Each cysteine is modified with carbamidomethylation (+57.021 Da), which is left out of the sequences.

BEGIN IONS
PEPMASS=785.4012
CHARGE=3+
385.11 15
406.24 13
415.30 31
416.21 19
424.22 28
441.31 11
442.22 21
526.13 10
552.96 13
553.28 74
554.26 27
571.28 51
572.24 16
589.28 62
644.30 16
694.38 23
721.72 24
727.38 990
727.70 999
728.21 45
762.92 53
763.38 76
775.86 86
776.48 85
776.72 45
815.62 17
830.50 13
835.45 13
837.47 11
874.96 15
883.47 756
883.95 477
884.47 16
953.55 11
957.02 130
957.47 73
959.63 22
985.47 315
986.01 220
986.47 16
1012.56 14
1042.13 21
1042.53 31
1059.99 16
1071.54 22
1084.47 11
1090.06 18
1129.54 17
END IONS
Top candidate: SSPLGFPTAPEDLVIDEEGRPK [very likely]
Modified residues: none; Chemical formula: C104H164N26O36; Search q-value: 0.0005
Annotation: y20^3+ 727.70, y16^2+ 883.47, y18^2+ 985.47, y17^2+ 957.02, y14-NH3^2+ or y14-H2O^2+ 775.86, b6 589.28, b15^2+ 762.92, b6-H2O 571.28, y9 1042.53, b5 442.22, y19^2+ 1042.13, b6-H2O isotope 572.24

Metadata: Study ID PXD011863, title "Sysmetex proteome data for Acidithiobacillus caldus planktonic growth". The specimen is from Acidithiobacillus caldus. Experimental condition: material: planktonic cells. The proteins had been digested by trypsin. The spectra were recorded on LTQ Orbitrap Elite. Expect fragment mass errors of up to 0.5 m/z.